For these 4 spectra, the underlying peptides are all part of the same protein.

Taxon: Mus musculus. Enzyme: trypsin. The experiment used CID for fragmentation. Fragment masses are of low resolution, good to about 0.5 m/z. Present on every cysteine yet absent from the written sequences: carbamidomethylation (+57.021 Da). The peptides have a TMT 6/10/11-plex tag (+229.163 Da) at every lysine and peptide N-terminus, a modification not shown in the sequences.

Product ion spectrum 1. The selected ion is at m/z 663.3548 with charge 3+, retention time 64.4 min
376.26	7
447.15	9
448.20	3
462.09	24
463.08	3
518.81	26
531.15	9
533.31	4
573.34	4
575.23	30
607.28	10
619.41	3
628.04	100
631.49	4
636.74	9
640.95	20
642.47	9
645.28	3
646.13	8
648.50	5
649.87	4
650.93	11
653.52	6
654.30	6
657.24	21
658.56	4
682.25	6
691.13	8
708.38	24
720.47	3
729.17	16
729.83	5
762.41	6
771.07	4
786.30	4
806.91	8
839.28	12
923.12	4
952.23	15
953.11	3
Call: WDPTGHILMTCAK
Confidence: 99%
Alternatives: n/a
Identified fragments:
376.26	7	y1
447.15	9	y2
448.20	3	y2 13C
462.09	24	b6^2+
463.08	3	?
518.81	26	b7^2+
531.15	9	b2
533.31	4	y7^2+
573.34	4	?
575.23	30	b8^2+
607.28	10	y3
619.41	3	?
628.04	100	b3
631.49	4	?
636.74	9	?
640.95	20	b9^2+
642.47	9	?
645.28	3	?
646.13	8	?
648.50	5	?
649.87	4	?
650.93	11	?
653.52	6	?
654.30	6	?
657.24	21	p-H2O^3+
658.56	4	?
682.25	6	?
691.13	8	?
708.38	24	y4
720.47	3	?
729.17	16	b4 or y11^2+
729.83	5	?
762.41	6	?
771.07	4	?
786.30	4	b5
806.91	8	b12^2+
839.28	12	y5
923.12	4	?
952.23	15	y6
953.11	3	y6 13C

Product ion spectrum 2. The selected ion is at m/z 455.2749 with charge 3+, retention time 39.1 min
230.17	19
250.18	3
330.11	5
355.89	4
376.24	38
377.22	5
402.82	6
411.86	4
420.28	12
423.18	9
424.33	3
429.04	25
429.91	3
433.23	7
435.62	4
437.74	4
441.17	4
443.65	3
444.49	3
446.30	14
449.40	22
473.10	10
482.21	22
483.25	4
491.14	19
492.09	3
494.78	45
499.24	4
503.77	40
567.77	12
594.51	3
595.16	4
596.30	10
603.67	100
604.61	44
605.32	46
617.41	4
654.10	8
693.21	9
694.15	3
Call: LRPNYDK
Confidence: 98%
Alternatives: n/a
Identified fragments:
230.17	19	?
250.18	3	?
330.11	5	?
355.89	4	?
376.24	38	y1
377.22	5	y1 13C
402.82	6	?
411.86	4	?
420.28	12	?
423.18	9	?
424.33	3	?
429.04	25	?
429.91	3	?
433.23	7	y5^2+
435.62	4	?
437.74	4	?
441.17	4	?
443.65	3	?
444.49	3	?
446.30	14	?
449.40	22	p-H2O^3+
473.10	10	y2-H2O
482.21	22	b2-NH3
483.25	4	b2-NH3 13C
491.14	19	y2
492.09	3	y2 13C
494.78	45	b6^2+
499.24	4	b2
503.77	40	?
567.77	12	?
594.51	3	?
595.16	4	?
596.30	10	b3
603.67	100	?
604.61	44	?
605.32	46	?
617.41	4	?
654.10	8	?
693.21	9	?
694.15	3	?

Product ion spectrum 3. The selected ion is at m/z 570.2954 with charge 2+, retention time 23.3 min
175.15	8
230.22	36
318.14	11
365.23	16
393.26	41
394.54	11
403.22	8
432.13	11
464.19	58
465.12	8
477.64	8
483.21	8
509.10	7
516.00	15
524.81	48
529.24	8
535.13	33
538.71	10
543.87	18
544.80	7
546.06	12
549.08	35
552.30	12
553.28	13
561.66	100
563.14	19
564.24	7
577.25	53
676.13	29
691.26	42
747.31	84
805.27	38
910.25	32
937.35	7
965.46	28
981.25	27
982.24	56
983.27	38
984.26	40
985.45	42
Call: YAINNCR
Confidence: 99%
Alternatives: n/a
Identified fragments:
175.15	8	y1
230.22	36	?
318.14	11	?
365.23	16	a1
393.26	41	b1
394.54	11	?
403.22	8	?
432.13	11	y3-NH3
464.19	58	b2
465.12	8	b2 13C
477.64	8	?
483.21	8	?
509.10	7	?
516.00	15	?
524.81	48	?
529.24	8	?
535.13	33	?
538.71	10	?
543.87	18	?
544.80	7	?
546.06	12	y4-NH3
549.08	35	?
552.30	12	?
553.28	13	?
561.66	100	p-H2O^2+
563.14	19	y4
564.24	7	y4 13C
577.25	53	b3
676.13	29	y5
691.26	42	b4
747.31	84	y6
805.27	38	b5
910.25	32	?
937.35	7	a6
965.46	28	b6
981.25	27	?
982.24	56	?
983.27	38	?
984.26	40	?
985.45	42	?

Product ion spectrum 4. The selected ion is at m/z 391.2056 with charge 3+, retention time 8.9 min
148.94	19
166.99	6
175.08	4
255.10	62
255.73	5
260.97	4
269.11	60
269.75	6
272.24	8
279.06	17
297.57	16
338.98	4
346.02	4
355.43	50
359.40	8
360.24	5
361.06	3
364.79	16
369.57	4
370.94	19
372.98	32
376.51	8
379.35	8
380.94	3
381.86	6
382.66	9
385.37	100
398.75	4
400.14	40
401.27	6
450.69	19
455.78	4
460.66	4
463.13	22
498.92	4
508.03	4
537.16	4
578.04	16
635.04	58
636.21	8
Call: LGHGDSNSR
Confidence: 99%
Alternatives: n/a
Identified fragments:
148.94	19	?
166.99	6	?
175.08	4	y1
255.10	62	?
255.73	5	?
260.97	4	?
269.11	60	b3^2+
269.75	6	?
272.24	8	?
279.06	17	?
297.57	16	b4^2+
338.98	4	?
346.02	4	?
355.43	50	b5^2+
359.40	8	?
360.24	5	?
361.06	3	?
364.79	16	?
369.57	4	?
370.94	19	?
372.98	32	?
376.51	8	?
379.35	8	?
380.94	3	?
381.86	6	?
382.66	9	?
385.37	100	p-H2O^3+
398.75	4	b6^2+
400.14	40	b2
401.27	6	b2 13C
450.69	19	?
455.78	4	b7^2+
460.66	4	?
463.13	22	y4
498.92	4	?
508.03	4	?
537.16	4	b3
578.04	16	y5
635.04	58	y6
636.21	8	y6 13C

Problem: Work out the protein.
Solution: HECT-type E3 ubiquitin transferase (Herc1, E9PZP8).